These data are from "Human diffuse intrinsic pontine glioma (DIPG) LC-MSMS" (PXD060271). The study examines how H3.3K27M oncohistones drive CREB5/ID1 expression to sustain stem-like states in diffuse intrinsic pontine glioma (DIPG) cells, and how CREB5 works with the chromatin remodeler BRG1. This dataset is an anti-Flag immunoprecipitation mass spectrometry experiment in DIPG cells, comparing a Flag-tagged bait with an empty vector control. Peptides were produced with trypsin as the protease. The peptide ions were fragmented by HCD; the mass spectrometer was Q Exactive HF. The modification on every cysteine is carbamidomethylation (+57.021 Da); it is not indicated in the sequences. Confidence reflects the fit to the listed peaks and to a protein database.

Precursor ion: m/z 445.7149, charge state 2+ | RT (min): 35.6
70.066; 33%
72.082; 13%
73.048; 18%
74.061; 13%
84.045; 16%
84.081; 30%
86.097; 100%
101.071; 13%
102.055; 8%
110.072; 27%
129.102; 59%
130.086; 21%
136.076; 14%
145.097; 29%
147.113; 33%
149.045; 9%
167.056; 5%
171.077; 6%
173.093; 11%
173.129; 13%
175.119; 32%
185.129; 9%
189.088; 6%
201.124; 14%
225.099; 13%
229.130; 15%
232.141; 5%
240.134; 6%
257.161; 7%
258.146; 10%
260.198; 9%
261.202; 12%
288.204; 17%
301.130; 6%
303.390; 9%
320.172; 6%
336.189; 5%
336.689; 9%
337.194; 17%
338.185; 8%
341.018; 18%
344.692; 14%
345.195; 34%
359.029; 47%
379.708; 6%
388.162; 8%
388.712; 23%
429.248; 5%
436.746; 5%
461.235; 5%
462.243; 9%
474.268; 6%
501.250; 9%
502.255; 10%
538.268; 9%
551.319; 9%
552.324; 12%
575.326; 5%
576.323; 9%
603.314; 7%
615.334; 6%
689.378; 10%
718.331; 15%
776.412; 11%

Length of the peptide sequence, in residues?
8 residues.

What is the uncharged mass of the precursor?
Taking the proton mass 1.00728 off the m/z and then multiplying by 2 gives 889.415 Da.

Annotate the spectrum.
86.097 [immonium L/I] | 175.119 [y(1)] | 145.097 [a(2)] | 288.204 [y(2)] | 84.045 [immonium E-H2O] | 718.331 [y(6)] | 74.061 [a(1)] | 173.093 [b(2)] | 102.055 [immonium E] | 603.314 [y(5)] | 474.268 [y(4)]

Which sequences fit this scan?
TADEADLR [0.98]

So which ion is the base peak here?
Identity of m/z 86.097: immonium L/I - the immonium ion of leucine or isoleucine.

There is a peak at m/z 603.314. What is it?
Assignment for m/z 603.314: y(5), i.e. the last 5 residues (EADLR), charge 1+.